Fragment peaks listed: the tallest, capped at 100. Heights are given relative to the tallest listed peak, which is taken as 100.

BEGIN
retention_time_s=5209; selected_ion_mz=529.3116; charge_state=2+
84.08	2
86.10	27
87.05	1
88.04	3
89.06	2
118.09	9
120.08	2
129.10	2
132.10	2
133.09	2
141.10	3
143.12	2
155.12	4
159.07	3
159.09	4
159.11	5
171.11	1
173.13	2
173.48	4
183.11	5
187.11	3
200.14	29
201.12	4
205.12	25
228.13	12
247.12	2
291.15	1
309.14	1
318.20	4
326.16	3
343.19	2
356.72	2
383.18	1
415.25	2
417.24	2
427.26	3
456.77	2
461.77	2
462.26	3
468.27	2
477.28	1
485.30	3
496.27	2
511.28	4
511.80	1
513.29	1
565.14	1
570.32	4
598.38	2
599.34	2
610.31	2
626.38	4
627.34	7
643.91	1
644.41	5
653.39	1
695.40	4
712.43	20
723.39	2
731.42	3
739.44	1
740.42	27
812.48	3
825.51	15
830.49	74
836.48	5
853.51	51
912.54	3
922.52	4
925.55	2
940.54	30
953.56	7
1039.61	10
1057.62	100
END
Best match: NIWRGILSV
Match probability: 99%
Other contenders: nothing close
Error: +0.6 ppm | Explained intensity: 83% | Protein: Phosphatidylserine synthase 1 (PTDSS1, P48651) | Species: Homo sapiens | Residues the ladder does not order: N1-I2
Fragment ions: 1057.62 [p]; 830.49 [y7]; 853.51 [b7]; 940.54 [b8]; 200.14 [a2]; 740.42 [b6]; 86.10 [imm(L/I)]; 205.12 [y2]; 712.43 [a6]; 825.51 [a7]; 228.13 [b2]; 118.09 [y1]; 627.34 [b5]; 644.41 [y6]; 836.48 [b7-NH3]; 183.11 [internal-LS-H2O]; 159.09 [imm(W)]; 318.20 [y3]; 570.32 [b4]; 201.12 [internal-LS]; 922.52 [b8-H2O]; 912.54 [a8]; 812.48 [y7-H2O]; 462.26 [b8-NH3 2+]; 187.11 [y2-H2O]; 427.26 [b7 2+]; 173.13 [internal-LS-CO]; 610.31 [b5-NH3]; 723.39 [b6-NH3]; 599.34 [a5]; 343.19 [internal-WR]; 461.77 [b8-H2O 2+]; 143.12 [internal-GI-CO]; 87.05 [a1]; 171.11 [internal-GI]

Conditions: Sample from Homo sapiens. Digestion protocol: none (no protease). The spectra were recorded on Orbitrap Fusion.